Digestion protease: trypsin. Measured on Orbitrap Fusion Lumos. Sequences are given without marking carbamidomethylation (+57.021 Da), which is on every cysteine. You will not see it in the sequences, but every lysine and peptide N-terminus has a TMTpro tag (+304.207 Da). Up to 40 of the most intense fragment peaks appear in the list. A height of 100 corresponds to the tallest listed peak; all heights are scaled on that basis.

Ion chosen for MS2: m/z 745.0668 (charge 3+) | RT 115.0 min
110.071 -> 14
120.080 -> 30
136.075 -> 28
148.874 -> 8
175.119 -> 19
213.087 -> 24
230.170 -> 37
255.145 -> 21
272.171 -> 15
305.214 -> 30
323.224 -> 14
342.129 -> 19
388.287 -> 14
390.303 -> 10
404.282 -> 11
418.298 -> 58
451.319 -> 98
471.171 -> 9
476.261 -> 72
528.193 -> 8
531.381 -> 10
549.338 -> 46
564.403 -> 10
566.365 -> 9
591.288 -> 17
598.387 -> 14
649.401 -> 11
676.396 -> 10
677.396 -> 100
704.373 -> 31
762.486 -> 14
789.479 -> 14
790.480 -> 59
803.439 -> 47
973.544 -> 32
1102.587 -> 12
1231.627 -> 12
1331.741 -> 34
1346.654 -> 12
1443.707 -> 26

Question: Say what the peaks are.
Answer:
175.119 → y1+ +R
272.171 → y2+ +P
476.261 → y4+ +GF
591.288 → y5+ +D
704.373 → y6+ +I
803.439 → y7+ +V
973.544 → y9+ +GI
1102.587 → y10+ +E
1231.627 → y11+ +E
1346.654 → y12+ +D
1443.707 → y13+ +P
418.298 → b1+ +L
549.338 → b2+ +M
677.396 → b3+ +Q
790.480 → b4+ +I
255.145 → y2-NH3+
390.303 → a1+
649.401 → a3+
762.486 → a4+
213.087 → internal PD
342.129 → internal PDE
471.171 → internal PDEE
528.193 → internal PDEEG
120.080 → Imm-F
305.214 → whole tag

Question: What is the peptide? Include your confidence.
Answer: LMQIPDEEGIVIDGFPR [confident, 99%]